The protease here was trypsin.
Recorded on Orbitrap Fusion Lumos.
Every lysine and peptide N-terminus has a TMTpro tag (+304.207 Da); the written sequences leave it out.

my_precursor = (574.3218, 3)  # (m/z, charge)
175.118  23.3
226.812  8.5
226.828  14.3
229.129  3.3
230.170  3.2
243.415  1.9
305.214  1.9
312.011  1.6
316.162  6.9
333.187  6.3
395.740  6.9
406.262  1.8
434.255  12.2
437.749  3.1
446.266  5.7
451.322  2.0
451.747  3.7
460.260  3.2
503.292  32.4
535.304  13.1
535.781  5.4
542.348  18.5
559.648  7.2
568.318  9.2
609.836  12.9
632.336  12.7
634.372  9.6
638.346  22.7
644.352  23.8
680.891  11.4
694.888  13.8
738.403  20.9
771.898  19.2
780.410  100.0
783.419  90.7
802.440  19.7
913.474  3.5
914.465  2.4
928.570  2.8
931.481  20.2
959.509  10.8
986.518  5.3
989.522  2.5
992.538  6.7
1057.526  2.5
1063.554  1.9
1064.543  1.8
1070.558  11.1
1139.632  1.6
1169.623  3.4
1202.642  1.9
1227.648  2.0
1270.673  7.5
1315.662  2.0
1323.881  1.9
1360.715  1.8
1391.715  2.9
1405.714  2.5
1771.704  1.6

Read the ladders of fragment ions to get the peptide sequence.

The precursor at m/z 574.3218, charge 3+, has a neutral mass of 1719.944 Da.

y ions read from the C-terminal end; the starting point is water plus a proton (19.018):
y1 175.118: +156.100 = R
y3 333.187: +158.069 = possibly A + S, or G + T (order not shown)
y4 446.266: +113.079 = L/I
y5 503.292: +57.026 = G
y6 632.336: +129.044 = E
y8 802.440: +170.104 = possibly A + V, or G + L/I (order not shown)
y9 931.481: +129.041 = E
Final y -> MH+: 789.47 = a gap of unknown composition

b ladder from the N-terminus, baseline proton = 1.007:
b1 434.255: +433.248 = E with the terminal +304.21
b2 535.304: +101.049 = T
b3 634.372: +99.068 = V

Joining the ladders at b 634.372 and y 931.481: 156.11 = R

Putting the steps together: ETVRE[gap 170.104]EGL[gap 158.069]R. This is not a full sequence. L stands for leucine or isoleucine, which have the same mass.

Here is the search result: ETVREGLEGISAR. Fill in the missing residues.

The gap of 170.104 is GL, calculated 170.106.
The gap of 158.069 is SA, calculated 158.069.
Peptide mass: 1719.944 Da (calculated).

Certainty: confident
Peak identities:
* 503.292 = y5
* 644.352 = y12++
* 175.118 = y1
* 638.346 = b9++
* 738.403 = b11++
* 931.481 = y9
* 802.440 = y8
* 694.888 = b10++
* 535.304 = b2
* 609.836 = b8++
* 632.336 = y6
* 434.255 = b1
* 1070.558 = y10-NH3
* 959.509 = b6-NH3
* 634.372 = b3
* 568.318 = parent-H2O+++
* 1270.673 = y12-NH3
* 395.740 = b4++
* 316.162 = y3-NH3
* 333.187 = y3
* 446.266 = y4
* 535.781 = y10-NH3++
* 451.747 = b5-NH3++
* 913.474 = y9-H2O
* 1169.623 = y11-NH3
* 229.129 = y2-NH3
* 460.260 = b5++
* 305.214 = intact tag
* 406.262 = a1